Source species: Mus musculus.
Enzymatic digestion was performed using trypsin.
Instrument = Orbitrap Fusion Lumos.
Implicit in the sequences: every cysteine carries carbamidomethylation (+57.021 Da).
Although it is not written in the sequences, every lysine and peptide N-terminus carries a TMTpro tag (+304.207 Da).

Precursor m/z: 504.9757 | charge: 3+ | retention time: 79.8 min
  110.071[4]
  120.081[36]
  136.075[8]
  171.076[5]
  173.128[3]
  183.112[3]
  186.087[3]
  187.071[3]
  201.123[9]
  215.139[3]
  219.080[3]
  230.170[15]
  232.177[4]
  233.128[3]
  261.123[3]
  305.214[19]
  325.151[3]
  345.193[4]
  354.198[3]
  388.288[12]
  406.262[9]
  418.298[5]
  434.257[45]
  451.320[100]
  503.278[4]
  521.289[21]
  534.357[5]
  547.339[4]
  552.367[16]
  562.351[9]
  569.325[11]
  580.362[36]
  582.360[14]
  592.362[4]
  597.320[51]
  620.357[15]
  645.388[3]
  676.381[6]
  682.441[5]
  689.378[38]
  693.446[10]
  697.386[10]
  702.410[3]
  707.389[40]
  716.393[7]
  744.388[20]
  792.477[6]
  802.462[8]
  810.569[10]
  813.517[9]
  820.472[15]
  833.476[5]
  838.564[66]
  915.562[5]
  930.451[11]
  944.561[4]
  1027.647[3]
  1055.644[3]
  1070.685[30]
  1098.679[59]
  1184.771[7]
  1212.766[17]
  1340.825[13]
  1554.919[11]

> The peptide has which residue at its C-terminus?
Lysine, i.e. K.

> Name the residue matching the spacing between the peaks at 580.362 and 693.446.
gap=113.084; residue=leucine or isoleucine (L/I); residue mass=113.084

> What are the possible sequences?
ESVSLLEK (confidence 0.99)

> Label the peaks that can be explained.
- y1, 451.320
- y2, 580.362
- y3, 693.446
- b1, 434.257
- b2, 521.289
- b3, 620.357
- b4, 707.389
- b5, 820.472
- y2-18, 562.351
- b2-18, 503.278
- b4-18, 689.378
- b5-18, 802.462
- a1, 406.262
- a3, 592.362
- a5, 792.477
- intact tag, 305.214

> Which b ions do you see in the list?
b1, b2, b3, b4 and b5.

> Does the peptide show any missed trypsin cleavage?
No site was missed.